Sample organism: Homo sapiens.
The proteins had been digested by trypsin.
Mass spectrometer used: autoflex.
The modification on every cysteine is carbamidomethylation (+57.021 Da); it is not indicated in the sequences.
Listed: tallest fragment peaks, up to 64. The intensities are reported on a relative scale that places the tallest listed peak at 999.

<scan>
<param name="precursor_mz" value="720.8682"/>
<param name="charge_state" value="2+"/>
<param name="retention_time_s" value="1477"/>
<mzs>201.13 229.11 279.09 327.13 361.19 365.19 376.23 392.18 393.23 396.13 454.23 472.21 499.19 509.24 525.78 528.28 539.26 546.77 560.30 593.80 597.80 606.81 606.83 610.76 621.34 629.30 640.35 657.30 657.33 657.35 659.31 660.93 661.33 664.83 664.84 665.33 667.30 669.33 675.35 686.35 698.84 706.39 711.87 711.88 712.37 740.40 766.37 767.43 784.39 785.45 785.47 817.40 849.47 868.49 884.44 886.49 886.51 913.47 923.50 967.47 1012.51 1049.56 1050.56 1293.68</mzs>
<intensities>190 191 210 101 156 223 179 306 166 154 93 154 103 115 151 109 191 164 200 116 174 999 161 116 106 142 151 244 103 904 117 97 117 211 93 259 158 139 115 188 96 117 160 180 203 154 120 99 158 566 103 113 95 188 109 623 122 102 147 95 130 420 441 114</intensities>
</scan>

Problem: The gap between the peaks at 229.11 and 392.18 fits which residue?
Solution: Spacing 163.07 -> tyrosine (Y), residue mass 163.06.

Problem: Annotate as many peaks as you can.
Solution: 560.30 is y5, 657.35 is y6 +P, 785.45 is y7 +K, 393.23 is y7 2+, 886.49 is y8 +T, 1049.56 is y9 +Y, 606.81 is y10 2+ +Y, 229.11 is b2 +LD, 392.18 is b3 +Y, 784.39 is b6 +YTK, 767.43 is y7-H2O, 868.49 is y8-H2O, 597.80 is y10-H2O 2+, 766.37 is b6-H2O, 201.13 is a2, 711.87 is precursor-H2O 2+, 712.37 is precursor-NH3 2+, 279.09 is int DY, 327.13 is int YY, 1050.56 is y9 isotope

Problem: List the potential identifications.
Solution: LDYYTKPQGLDK (99%)

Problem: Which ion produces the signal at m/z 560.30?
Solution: The signal at m/z 560.30 is annotated y5: the last 5 residues (QGLDK), charge 1+.

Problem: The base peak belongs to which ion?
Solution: The peak at m/z 606.81 is the ion y10 2+, which here means the last 10 residues (YYTKPQGLDK), charge 2+.

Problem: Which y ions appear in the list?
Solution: y5, y6, y7, y8, y9 and y10.

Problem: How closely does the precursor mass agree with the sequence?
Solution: Against the calculated m/z of 720.8721, the error is -5.4 ppm.